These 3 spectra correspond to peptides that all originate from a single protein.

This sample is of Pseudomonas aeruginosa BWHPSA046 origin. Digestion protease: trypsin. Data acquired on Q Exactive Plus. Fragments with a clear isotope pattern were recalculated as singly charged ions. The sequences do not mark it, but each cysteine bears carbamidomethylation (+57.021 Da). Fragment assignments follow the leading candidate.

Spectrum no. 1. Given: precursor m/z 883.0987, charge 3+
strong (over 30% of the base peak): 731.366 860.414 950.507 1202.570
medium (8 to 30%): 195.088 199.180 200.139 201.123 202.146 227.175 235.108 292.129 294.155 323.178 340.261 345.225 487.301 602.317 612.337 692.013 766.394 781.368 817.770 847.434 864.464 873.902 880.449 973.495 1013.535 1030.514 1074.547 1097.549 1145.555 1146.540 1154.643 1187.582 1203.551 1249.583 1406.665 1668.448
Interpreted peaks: 345.225 is y3 +AVR | 487.301 is y5 +AA | 602.317 is y6 +D | 731.366 is y7 +E | 860.414 is y8 +E | 973.495 is y9 +I | 1030.514 is y10 +G | 1145.555 is y11 +N(deam) | 1202.570 is y12 +G | 1406.665 is y14 +GF | 195.088 is b2 +GH | 294.155 is b3 +V | 766.394 is b7 | 950.507 is b9 +IA | 235.108 is internal AY | 292.129 is internal YQ
Proposed sequence: GHVPFLDIAYQGFGN(deam)GIEEDAAAVR, probability 0.98

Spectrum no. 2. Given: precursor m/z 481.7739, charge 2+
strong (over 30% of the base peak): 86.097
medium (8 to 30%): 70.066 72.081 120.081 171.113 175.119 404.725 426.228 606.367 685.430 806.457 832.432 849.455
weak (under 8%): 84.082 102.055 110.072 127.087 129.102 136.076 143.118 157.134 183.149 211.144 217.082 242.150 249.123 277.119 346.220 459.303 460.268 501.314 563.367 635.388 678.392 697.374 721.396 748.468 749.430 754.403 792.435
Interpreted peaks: 175.119 is y1 +R | 346.220 is y2 +K(carb) | 459.303 is y3 +L | 606.367 is y4 +F | 721.396 is y5 +D | 792.435 is y6 +A | 849.455 is y7 +G | 171.113 is b2 +LG | 242.150 is b3 +A | 832.432 is y7-NH3 | 143.118 is a2 | 86.097 is immonium L/I | 120.081 is immonium F
Proposed sequence: LGADFLK(carb)R, probability 0.90

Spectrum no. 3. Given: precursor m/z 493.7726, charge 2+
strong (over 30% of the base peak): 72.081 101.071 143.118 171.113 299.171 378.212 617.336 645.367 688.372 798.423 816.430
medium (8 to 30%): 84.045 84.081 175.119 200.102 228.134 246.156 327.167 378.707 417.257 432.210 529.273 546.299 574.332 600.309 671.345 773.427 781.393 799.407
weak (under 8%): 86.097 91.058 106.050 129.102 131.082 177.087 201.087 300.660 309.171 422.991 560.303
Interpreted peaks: 175.119 is y1 +R | 246.156 is y2 +A | 417.257 is y3 +K(carb) | 546.299 is y4 +E | 617.336 is y5 +A | 309.171 is y5 2+ | 688.372 is y6 +A | 816.430 is y7 +Q | 171.113 is b2 +AV | 299.171 is b3 +Q | 529.273 is y4-NH3 | 600.309 is y5-NH3 | 300.660 is y5-NH3 2+ | 671.345 is y6-NH3 | 798.423 is y7-H2O | 799.407 is y7-NH3 | 143.118 is a2 | 200.102 is internal QA | 201.087 is internal AE | 228.134 is internal VQ | 72.081 is immonium V | 84.045 is immonium E-H2O | 101.071 is immonium Q
Proposed sequence: AVQAAEK(carb)AR, probability 0.90

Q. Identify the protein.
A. Aspartate aminotransferase (aspC, P72173).

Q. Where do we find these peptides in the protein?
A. AVQAAEKAR (50-58), LGADFLKR (111-118), GHVPFLDIAYQGFGNGIEEDAAAVR (207-231).

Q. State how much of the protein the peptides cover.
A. 11% (42 of 398 residues).